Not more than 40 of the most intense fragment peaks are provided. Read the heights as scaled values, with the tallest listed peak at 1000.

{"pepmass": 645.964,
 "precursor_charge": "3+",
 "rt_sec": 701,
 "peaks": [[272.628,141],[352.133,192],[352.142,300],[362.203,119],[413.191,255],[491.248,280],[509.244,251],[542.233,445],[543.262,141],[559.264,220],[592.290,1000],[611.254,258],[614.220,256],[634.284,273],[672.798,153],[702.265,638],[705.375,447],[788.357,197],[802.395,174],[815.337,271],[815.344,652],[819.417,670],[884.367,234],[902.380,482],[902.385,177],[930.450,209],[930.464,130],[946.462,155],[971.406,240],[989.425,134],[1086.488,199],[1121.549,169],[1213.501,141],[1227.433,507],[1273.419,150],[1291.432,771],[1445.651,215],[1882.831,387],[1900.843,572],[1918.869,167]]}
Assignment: HFQEC(+57.02)LSSQNLTESQK (prob. 0.99)
Explained intensity: 53%; Cleavages seen: 11 of 15; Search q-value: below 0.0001; Species: Akkermansia muciniphila; Observed mass: 1934.870 Da
Peak annotations:
- 362.20: y3
- 491.25: y4
- 592.29: y5
- 705.38: y6
- 819.42: y7
- 1121.55: y10
- 413.19: b3
- 542.23: b4
- 702.27: b5
- 815.34: b6
- 902.39: b7
- 989.43: b8
- 672.80: b11^2+
- 1445.65: b12
- 802.40: y7-17
- 930.45: y8-17
- 509.24: y9-17^2+
- 884.37: b7-18
- 971.41: b8-18
- 1213.50: b10-18

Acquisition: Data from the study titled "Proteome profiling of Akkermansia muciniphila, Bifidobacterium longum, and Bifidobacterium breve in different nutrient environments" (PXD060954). The sample under study is from Akkermansia muciniphila ATCC BAA-835. Proteins were digested with trypsin. Instrument used: timsTOF Pro.